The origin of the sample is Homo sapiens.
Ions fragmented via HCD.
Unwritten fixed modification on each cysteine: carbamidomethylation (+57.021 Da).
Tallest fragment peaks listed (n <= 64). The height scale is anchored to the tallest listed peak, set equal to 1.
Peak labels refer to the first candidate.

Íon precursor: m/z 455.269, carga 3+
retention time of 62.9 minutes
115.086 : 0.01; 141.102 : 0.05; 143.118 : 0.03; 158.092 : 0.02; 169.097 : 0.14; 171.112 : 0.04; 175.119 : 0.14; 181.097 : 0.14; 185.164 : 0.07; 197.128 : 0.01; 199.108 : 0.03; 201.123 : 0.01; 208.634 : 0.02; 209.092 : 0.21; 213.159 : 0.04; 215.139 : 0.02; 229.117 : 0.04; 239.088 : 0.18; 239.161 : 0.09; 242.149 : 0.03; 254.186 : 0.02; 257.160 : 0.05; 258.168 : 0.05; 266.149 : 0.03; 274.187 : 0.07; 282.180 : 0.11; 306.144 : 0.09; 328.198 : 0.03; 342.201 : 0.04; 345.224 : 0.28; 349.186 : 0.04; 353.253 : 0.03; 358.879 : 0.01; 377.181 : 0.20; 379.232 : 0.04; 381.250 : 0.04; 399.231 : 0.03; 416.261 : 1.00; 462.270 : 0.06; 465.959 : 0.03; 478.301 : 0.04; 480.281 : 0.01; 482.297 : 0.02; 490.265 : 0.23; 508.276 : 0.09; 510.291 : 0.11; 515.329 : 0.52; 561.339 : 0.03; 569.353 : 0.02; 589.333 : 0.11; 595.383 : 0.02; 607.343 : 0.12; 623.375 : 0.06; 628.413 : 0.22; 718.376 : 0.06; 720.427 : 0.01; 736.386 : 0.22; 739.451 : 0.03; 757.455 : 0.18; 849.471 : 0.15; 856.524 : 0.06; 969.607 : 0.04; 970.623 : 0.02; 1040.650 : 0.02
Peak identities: y4 at 416.261; y5 at 515.329; y3 at 345.224; b5-H2O at 490.265; y6 at 628.413; b7 at 736.386; b2-H2O at 209.092; b4-H2O at 377.181; y7 at 757.455; b8 at 849.471; int. PA at 169.097; y1 at 175.119; b6 at 607.343; int. PAL at 282.180; b6-H2O at 589.333; int. PALVE at 510.291; b5 at 508.276; b3-H2O at 306.144; y2 at 274.187; int. LV-CO at 185.164; y8 at 856.524; int. PALVEL at 623.375; b7-H2O at 718.376; y2-NH3 at 257.160; int. PA-CO at 141.102; y5(2+) at 258.168; int. PALV at 381.250; int. LVE at 342.201; y9 at 969.607; int. LV at 213.159; y7(2+) at 379.232; int. PPALV at 478.301; int. VA at 171.112; int. VE at 229.117; int. PPA at 266.149; int. VA-CO at 143.118; y4-NH3 at 399.231; y3-NH3 at 328.198; int. VAA at 242.149; a2 at 199.108; y7-H2O at 739.451; y11(2+) at 569.353; y1-NH3 at 158.092; y10 at 1040.650; y4(2+) at 208.634; a5 at 480.281; int. VE-CO at 201.123
Candidate: EPPALVELVAAVR
ID confidence: 99%
Calculated monoisotopic mass: 1362.7871 Da
Share of listed intensity explained: 87%
Bond coverage: 11 of 12
Source protein: Soluble scavenger receptor cysteine-rich domain-containing protein SSC5D (SSC5D, A1L4H1)
Position in protein: 1486-1498
Observed mass: 1362.785 Da
Residues the ladder does not order: E1-P2